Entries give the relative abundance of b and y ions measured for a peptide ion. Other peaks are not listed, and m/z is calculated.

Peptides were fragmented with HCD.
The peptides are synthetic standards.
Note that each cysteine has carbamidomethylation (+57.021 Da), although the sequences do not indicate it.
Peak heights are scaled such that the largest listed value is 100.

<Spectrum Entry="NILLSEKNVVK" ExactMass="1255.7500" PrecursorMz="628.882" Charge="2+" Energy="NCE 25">
<masses>147.113 228.134 246.181 341.218 345.250 402.235 454.302 456.761 458.777 459.293 506.295 515.319 541.334 555.830 571.861 587.388 670.377 716.430 798.472 803.462 912.515 916.546 1011.583 1029.630 1110.652</masses>
<heights>27 86 15 75 2 3 15 4 10 11 8 100 5 2 13 12 3 12 2 77 9 90 22 90 18</heights>
<ann>"y1" "b2" "y2" "b3" "y3" "y7++" "b4" "b8++" "y8++" "y4" "b9++" "y9++" "b5" "b10++" "y10++" "y5" "b6" "y6" "b7" "y7" "b8" "y8" "b9" "y9" "b10"</ann>
</Spectrum>

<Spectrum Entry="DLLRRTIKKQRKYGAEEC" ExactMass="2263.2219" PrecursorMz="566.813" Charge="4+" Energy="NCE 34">
<masses>179.048 229.118 308.091 327.706 375.580 378.230 434.772 498.819 512.998 586.360 610.039 653.053 654.405 696.068</masses>
<heights>100 1 2 2 1 1 1 1 1 3 10 45 1 58</heights>
<ann>"y1" "b2" "y2" "b5++" "b9+++" "b6++" "b7++" "b8++" "b12+++" "b14+++" "b15+++" "b16+++" "b5" "b17+++"</ann>
</Spectrum>

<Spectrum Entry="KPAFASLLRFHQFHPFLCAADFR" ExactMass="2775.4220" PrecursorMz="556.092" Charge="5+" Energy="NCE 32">
<masses>175.119 219.111 226.155 322.187 358.211 370.163 437.214 444.261 508.251 515.289 515.298 549.261 560.976 579.289 593.326 602.330 634.867 642.349 680.044 698.896 739.319 772.430 840.960 852.403</masses>
<heights>40 3 7 100 6 5 41 5 27 5 5 4 18 28 10 14 9 22 11 8 8 17 13 6</heights>
<ann>"y1" "y3++" "b2" "y2" "b7++" "y6++" "y3" "b4" "y4" "b13+++" "b5" "y13+++" "b14+++" "y5" "b15+++" "b6" "b11++" "b16+++" "b17+++" "b12++" "y6" "b13++" "b14++" "y7"</ann>
</Spectrum>

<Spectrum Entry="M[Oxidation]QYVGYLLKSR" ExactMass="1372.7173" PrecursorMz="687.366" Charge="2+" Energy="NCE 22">
<masses>175.119 262.151 276.101 390.242 390.246 439.165 503.330 538.233 549.819 595.254 613.848 616.414 758.318 779.477 836.499 871.402 935.567 984.486 1098.631 1112.581 1199.613 1226.689</masses>
<heights>12 20 76 21 21 64 18 41 13 6 5 19 7 13 100 6 56 9 52 4 3 3</heights>
<ann>"y1" "y2" "b2" "y6++" "y3" "b3" "y4" "b4" "y9++" "b5" "y10++" "y5" "b6" "y6" "y7" "b7" "y8" "b8" "y9" "b9" "b10" "y10"</ann>
</Spectrum>

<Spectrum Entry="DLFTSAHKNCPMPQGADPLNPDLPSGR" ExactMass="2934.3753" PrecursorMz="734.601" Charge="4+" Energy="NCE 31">
<masses>175.119 208.616 229.118 232.140 265.158 319.172 371.198 376.187 416.225 428.220 477.234 529.309 533.288 543.250 562.257 564.266 587.769 624.279 626.320 635.304 636.296 644.336 656.629 701.816 741.389 750.342 767.386 772.362 814.371 842.882 855.432 878.401 900.457 935.914 968.516 984.441 1014.500 1040.983 1065.569 1098.004 1174.531 1204.044 1402.624</masses>
<heights>5 6 16 2 2 6 73 8 88 12 4 71 3 1 1 1 4 2 2 2 2 23 2 6 100 3 1 5 9 5 31 10 3 91 2 7 2 10 1 10 4 2 11</heights>
<ann>"y1" "y4++" "b2" "y2" "y5++" "y3" "y7++" "b3" "y4" "y8++" "b4" "y5" "y10++" "b14+++" "b15+++" "b5" "b10++" "b17+++" "y12++" "b6" "b11++" "y6" "b18+++" "b12++" "y7" "b13++" "y15++" "b7" "b14++" "b15++" "y8" "b16++" "b8" "b17++" "y9" "b18++" "b9" "b19++" "y10" "b20++" "b10" "b22++" "b12"</ann>
</Spectrum>

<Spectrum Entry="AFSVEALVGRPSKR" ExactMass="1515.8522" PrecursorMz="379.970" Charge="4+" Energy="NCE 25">
<masses>175.119 215.138 219.113 244.153 267.168 304.863 306.145 350.714 400.248 404.579 405.213 433.589 456.791 482.612 487.299 492.309 534.256 556.830 605.293 606.365 649.881 718.377</masses>
<heights>8 1 7 1 4 3 3 47 100 1 2 1 36 1 5 36 3 61 4 8 7 1</heights>
<ann>"y1" "y5+++" "b2" "y4++" "y7+++" "y8+++" "b3" "y6++" "y7++" "y11+++" "b4" "y12+++" "y8++" "y13+++" "y4" "y9++" "b5" "y10++" "b6" "y11++" "y12++" "b7"</ann>
</Spectrum>

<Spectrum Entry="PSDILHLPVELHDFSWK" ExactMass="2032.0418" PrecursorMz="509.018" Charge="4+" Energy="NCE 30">
<masses>147.113 185.092 300.119 332.177 333.192 388.719 410.193 413.203 419.880 420.224 451.250 466.735 486.779 489.593 503.261 526.287 531.256 540.956 551.301 567.293 578.651 580.790 616.993 629.317 646.004 663.346 682.320 685.859 754.388 776.430 810.930 819.378 932.462 1061.505 1257.626</masses>
<heights>6 3 5 74 5 23 8 11 11 15 5 10 5 3 9 20 5 6 8 9 3 7 13 100 26 27 13 16 5 6 3 10 5 10 4</heights>
<ann>"y1" "b2" "b3" "b6++" "y2" "b7++" "y6++" "b4" "y10+++" "y3" "b12+++" "y7++" "b9++" "b13+++" "y12+++" "b5" "y8++" "y13+++" "b10++" "y4" "y14+++" "y9++" "y15+++" "y10++" "y16+++" "b6" "y5" "y11++" "y12++" "b7" "y13++" "y6" "y7" "y8" "y10"</ann>
</Spectrum>

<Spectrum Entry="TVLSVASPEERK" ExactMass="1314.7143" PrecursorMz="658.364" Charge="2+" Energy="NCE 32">
<masses>147.113 201.123 303.214 314.207 373.196 401.239 432.257 458.248 501.764 558.306 561.299 658.377 745.384 816.421 915.489 1002.521 1115.605</masses>
<heights>11 44 2 10 1 7 6 4 11 13 2 100 27 52 20 41 27</heights>
<ann>"y1" "b2" "y2" "b3" "y6++" "b4" "y3" "y8++" "y9++" "y10++" "y4" "b7" "y6" "y7" "y8" "y9" "y10"</ann>
</Spectrum>

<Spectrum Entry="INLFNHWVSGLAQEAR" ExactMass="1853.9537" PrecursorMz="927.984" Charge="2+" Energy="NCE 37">
<masses>175.119 228.134 246.156 341.218 375.199 488.287 503.257 574.294 602.330 627.323 684.344 687.378 739.389 744.400 814.421 831.432 925.468 930.500 1024.536 1116.580 1168.590 1253.639 1352.711 1367.682 1514.750</masses>
<heights>26 100 39 32 18 2 6 13 2 11 2 7 16 25 5 80 9 92 4 83 2 28 3 21 9</heights>
<ann>"y1" "b2" "y2" "b3" "y3" "b4" "y4" "y5" "b5" "y11++" "y12++" "y6" "b6" "y7" "y14++" "y8" "b7" "y9" "b8" "y10" "b10" "y11" "b12" "y12" "y13"</ann>
</Spectrum>

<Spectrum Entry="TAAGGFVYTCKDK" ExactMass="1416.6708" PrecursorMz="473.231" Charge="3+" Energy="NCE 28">
<masses>147.113 173.092 244.129 390.235 407.692 457.226 530.760 550.265 559.271 587.782 604.309 623.300 651.313 658.819 814.376 913.445</masses>
<heights>29 43 6 4 6 7 8 12 22 38 4 100 18 17 32 15</heights>
<ann>"y1" "b2" "b3" "y3" "y6++" "y7++" "y8++" "y4" "y9++" "y10++" "b7" "y11++" "y5" "y12++" "y6" "y7"</ann>
</Spectrum>

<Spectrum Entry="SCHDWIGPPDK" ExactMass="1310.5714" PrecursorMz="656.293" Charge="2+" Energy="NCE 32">
<masses>147.113 248.070 262.140 359.193 385.129 456.245 477.200 500.156 513.267 532.762 612.777 626.351 686.235 799.319 812.430 856.341 927.457 953.393 1064.516</masses>
<heights>32 15 13 42 17 83 5 54 100 75 18 30 33 26 36 34 58 6 41</heights>
<ann>"y1" "b2" "y2" "y3" "b3" "y4" "b8++" "b4" "y5" "y9++" "y10++" "y6" "b5" "b6" "y7" "b7" "y8" "b8" "y9"</ann>
</Spectrum>

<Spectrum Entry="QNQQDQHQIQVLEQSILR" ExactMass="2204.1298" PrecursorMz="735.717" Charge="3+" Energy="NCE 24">
<masses>175.119 243.109 288.203 308.692 371.167 373.214 401.287 429.756 440.189 479.290 488.319 499.226 504.218 543.319 560.760 614.253 616.378 624.789 663.891 674.324 730.866 732.420 742.311 745.420 795.387 796.449 853.963 858.504 859.416 879.370 902.932 917.992 957.573 959.474 982.021 1016.016 1039.043 1085.631 1120.513 1198.715 1248.572 1326.774 1347.640</masses>
<heights>14 18 11 2 11 2 6 11 7 6 24 3 22 5 26 11 43 39 2 24 13 12 2 92 5 18 28 100 3 3 2 16 64 2 26 2 10 48 6 14 2 3 1</heights>
<ann>"y1" "b2" "y2" "y5++" "b3" "y6++" "y3" "y7++" "b7++" "y8++" "y4" "b4" "b8++" "y9++" "b9++" "b5" "y5" "b10++" "y11++" "b11++" "b12++" "y12++" "b6" "y6" "b13++" "y13++" "y14++" "y7" "b14++" "b7" "b15++" "y15++" "y8" "b16++" "y16++" "b17++" "y17++" "y9" "b9" "y10" "b10" "y11" "b11"</ann>
</Spectrum>